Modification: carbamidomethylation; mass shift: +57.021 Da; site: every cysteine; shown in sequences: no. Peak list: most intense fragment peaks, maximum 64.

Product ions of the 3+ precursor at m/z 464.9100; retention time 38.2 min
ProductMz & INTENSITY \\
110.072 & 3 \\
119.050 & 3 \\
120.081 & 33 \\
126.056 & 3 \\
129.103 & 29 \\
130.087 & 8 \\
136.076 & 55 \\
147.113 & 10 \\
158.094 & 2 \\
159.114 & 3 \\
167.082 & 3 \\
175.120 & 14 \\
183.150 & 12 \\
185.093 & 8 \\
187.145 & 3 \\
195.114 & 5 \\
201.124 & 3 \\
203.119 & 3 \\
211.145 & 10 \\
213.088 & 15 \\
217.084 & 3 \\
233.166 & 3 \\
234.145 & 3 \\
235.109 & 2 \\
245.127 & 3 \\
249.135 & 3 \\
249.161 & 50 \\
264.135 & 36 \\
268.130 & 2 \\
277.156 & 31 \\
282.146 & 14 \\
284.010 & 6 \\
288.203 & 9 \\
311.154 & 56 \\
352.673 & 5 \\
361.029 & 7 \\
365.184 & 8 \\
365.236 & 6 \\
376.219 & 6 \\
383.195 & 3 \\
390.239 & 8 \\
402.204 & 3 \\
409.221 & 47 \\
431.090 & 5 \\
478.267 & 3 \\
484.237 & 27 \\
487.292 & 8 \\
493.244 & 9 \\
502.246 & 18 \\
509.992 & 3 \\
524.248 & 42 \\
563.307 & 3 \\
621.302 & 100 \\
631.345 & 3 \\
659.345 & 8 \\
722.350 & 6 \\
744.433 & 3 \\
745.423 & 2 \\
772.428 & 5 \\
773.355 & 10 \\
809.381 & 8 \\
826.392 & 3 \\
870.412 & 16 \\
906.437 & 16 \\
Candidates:
* LYLPPSTPDFSR	99%
Molecular formula: C65H97N15O19
Calculated monoisotopic mass: 1391.7085 Da
Backbone bonds with an ion: 9 of 11
From protein: DNA ligase 3 (LIG3, P49916)
Protein positions: 943-954
Taxon: Homo sapiens
Observed mass: 1391.708 Da
Assignments:
- 120.081: F immonium
- 136.076: Y immonium
- 158.094: y1-NH3
- 167.082: int(PS-H2O)
- 175.120: y1
- 183.150: int(LP-CO)
- 185.093: int(PS)
- 195.114: int(PP)
- 211.145: int(LP)
- 213.088: int(PD)
- 235.109: int(FS)
- 245.127: y2-NH3
- 249.161: a2
- 264.135: int(PPS-H2O)
- 277.156: b2
- 282.146: int(PPS)
- 311.154: y5++
- 352.673: y6-H2O++
- 383.195: int(PPST)
- 390.239: b3
- 409.221: y3
- 487.292: b4
- 493.244: y9-H2O++
- 502.246: y9++
- 524.248: y4
- 621.302: y5
- 722.350: y6
- 744.433: a7
- 772.428: b7
- 809.381: y7
- 906.437: y8

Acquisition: Taxonomy: Homo sapiens. Enzyme: trypsin. Dissociation method: HCD.